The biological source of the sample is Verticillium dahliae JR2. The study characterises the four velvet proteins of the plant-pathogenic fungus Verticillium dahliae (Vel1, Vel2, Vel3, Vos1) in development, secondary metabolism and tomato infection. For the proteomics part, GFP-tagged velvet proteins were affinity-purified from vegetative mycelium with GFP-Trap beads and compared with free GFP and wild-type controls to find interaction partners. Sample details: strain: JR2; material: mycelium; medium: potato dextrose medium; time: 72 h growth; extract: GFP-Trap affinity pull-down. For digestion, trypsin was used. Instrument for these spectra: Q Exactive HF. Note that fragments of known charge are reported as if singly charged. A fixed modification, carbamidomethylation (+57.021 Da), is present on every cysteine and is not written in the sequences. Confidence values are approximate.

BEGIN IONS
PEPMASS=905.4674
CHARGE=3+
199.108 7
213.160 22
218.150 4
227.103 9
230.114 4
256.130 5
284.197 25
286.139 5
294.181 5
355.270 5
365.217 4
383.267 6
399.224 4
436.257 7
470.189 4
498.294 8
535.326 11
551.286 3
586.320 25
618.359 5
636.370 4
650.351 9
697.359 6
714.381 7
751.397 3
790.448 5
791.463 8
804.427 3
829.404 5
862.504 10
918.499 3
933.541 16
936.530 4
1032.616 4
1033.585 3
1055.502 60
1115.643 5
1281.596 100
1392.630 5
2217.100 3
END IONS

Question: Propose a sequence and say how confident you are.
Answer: VLAVDPPVAAVTATQPEPEDQPAAEAK 99%

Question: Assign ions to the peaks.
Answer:
* 1281.596 = y12
* 1055.502 = y10
* 284.197 = b3
* 586.320 = y6
* 213.160 = b2
* 933.541 = b10
* 535.326 = int. PPVAAV
* 862.504 = b9
* 227.103 = int. PE
* 791.463 = b8
* 498.294 = b5
* 436.257 = int. PPVAA
* 199.108 = int. PE-CO
* 714.381 = y7
* 383.267 = b4
* 697.359 = y7-NH3
* 1392.630 = y13-NH3
* 355.270 = a4
* 286.139 = int. AVD
* 294.181 = int. PPV
* 1115.643 = b12-H2O
* 829.404 = y8
* 1032.616 = b11
* 470.189 = int. PEDQ
* 365.217 = int. PPVA
* 230.114 = int. TQ
* 399.224 = int. LAVD
* 218.150 = y2
* 2217.100 = y22

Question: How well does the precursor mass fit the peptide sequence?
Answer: m/z (calc) = 905.4676; error = -0.2 ppm.

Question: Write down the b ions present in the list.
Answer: b2, b3, b4, b5, b8, b9, b10 and b11.

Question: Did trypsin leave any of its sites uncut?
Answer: There are none.